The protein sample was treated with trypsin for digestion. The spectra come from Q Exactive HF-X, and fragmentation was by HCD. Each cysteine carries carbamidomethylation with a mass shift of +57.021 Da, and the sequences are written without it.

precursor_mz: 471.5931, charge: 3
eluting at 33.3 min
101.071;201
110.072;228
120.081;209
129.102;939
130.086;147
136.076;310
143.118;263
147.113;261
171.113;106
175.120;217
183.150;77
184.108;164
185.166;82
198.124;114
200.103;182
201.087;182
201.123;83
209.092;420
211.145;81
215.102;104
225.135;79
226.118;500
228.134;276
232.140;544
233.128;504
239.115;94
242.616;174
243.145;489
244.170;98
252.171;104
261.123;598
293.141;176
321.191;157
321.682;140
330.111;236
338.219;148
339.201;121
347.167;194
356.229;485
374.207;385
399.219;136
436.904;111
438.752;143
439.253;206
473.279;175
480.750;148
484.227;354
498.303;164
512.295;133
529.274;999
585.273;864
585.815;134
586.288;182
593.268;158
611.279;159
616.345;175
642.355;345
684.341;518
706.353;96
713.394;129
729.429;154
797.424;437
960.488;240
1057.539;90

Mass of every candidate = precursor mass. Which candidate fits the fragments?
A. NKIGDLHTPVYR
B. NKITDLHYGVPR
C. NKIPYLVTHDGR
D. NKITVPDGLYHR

C
b and y ion matches: 6 for A, 6 for B, 19 for C and 6 for D.

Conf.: 99%
Fragment assignments: imm. H (110.072); imm. Y (136.076); y1+ (175.120); int IP-CO (183.150); int VT (201.123); int IP (211.145); b2-H2O+ (225.135); b2-NH3+ (226.118); y2+ (232.140); int PY-CO (233.128); int TH (239.115); y4++ (242.616); b2+ (243.145); int PY (261.123); y5++ (293.141); b3-H2O+ (338.219); b3-NH3+ (339.201); y3+ (347.167); b3+ (356.229); int IPY (374.207); y7++ (399.219); int PYLV (473.279); y8++ (480.750); y4+ (484.227); y9++ (529.274); y5+ (585.273); y10++ (585.815); b5+ (616.345); y6+ (684.341); b6+ (729.429); y7+ (797.424); y8+ (960.488); y9+ (1057.539)